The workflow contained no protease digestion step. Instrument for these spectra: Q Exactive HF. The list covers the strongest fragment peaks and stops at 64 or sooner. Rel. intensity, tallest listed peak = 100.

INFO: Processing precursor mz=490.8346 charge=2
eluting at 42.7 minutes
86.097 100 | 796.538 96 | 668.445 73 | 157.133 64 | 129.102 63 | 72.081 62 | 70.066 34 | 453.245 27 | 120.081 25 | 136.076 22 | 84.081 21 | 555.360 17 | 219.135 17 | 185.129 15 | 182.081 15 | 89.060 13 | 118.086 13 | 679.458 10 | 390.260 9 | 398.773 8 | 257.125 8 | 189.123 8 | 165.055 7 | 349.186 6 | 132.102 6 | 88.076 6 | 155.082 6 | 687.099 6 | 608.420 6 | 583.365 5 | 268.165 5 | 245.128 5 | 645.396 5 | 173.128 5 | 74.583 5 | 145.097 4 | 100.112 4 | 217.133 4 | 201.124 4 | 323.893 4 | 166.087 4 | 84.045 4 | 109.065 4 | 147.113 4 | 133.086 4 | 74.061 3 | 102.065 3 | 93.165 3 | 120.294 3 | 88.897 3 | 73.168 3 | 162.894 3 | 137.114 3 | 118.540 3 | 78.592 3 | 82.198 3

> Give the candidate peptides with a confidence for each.
AIKLRPIAV
How sure: very high, 99%

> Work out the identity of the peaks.
86.10: imm(L/I), 796.54: y7, 668.45: y6, 157.13: a2, 72.08: imm(V), 70.07: imm(P), 84.08: imm(K-NH3), 555.36: y5, 185.13: b2, 118.09: y1, 679.46: b6, 390.26: y7-NH3++, 398.77: y7++, 189.12: y2

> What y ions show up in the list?
y1, y2, y5, y6 and y7.

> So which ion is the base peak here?
The ion observed at m/z 86.097 is imm(L/I). It represents the immonium ion of leucine or isoleucine.

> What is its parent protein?
RNA-splicing ligase RtcB homolog (RTCB, Q9Y3I0), residues 494 to 502.

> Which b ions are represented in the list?
b2 and b6.